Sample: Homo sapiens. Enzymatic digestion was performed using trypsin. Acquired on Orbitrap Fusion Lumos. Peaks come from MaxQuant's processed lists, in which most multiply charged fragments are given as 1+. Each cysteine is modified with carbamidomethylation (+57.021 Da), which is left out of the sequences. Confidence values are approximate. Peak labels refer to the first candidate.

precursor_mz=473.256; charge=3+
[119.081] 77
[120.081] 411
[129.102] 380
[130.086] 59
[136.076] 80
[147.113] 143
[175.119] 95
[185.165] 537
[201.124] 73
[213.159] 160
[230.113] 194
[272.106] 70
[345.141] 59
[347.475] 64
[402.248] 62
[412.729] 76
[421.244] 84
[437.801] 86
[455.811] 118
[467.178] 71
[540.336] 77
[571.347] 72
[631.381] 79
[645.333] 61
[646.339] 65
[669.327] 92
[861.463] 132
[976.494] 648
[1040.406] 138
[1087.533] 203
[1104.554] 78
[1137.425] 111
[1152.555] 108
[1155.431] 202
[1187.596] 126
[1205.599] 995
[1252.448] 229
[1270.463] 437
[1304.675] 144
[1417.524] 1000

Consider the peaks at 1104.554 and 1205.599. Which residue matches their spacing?
A gap of 101.045 fits threonine (T), residue mass 101.048.

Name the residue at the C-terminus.
Lysine (K)

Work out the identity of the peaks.
y1 +K	147.113
y5	631.381
y7 +TE	861.463
y8 +D	976.494
y9 +Q	1104.554
y10 +T	1205.599
y11 +V	1304.675
b2 +LV	213.159
y1-H2O	129.102
y1-NH3	130.086
y9-NH3	1087.533
y10-H2O	1187.596
a2	185.165
int. VT	201.124
int. TQ	230.113
int. TQD	345.141

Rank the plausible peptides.
LVTQDTENELKK (0.99)

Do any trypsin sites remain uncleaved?
1 in total, after K11.

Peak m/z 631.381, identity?
It is y5 at m/z 631.381: the last 5 residues (NELKK), charge 1+.

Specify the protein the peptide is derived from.
Signal transducer and activator of transcription 5A (STAT5A, P42229), residues 153 to 164; it is shared, with other genes numbering 1.